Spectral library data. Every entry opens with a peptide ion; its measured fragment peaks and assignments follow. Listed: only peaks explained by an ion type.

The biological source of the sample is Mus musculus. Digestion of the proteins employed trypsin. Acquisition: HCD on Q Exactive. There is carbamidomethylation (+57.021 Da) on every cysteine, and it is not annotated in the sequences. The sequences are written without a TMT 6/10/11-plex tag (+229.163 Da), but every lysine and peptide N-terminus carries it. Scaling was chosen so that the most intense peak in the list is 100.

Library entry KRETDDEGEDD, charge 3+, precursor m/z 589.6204
102.056;30 Imm-E
116.035;11 y1-H2O
134.045;66 y1
230.171;14 intact tag
231.062;25 y2-H2O
249.072;44 y2
372.268;8 b2^2+
428.276;7 b3-NH3^2+
436.790;4 b3^2+
536.314;23 b5-NH3^2+
544.828;41 b5^2+
593.335;14 b6-H2O^2+
593.827;34 b6-NH3^2+
602.341;100 b6^2+
658.350;10 b7-NH3^2+
666.863;13 b7^2+
686.859;4 b8-NH3^2+
695.372;34 b8^2+
759.894;11 b9^2+
Confidence: firm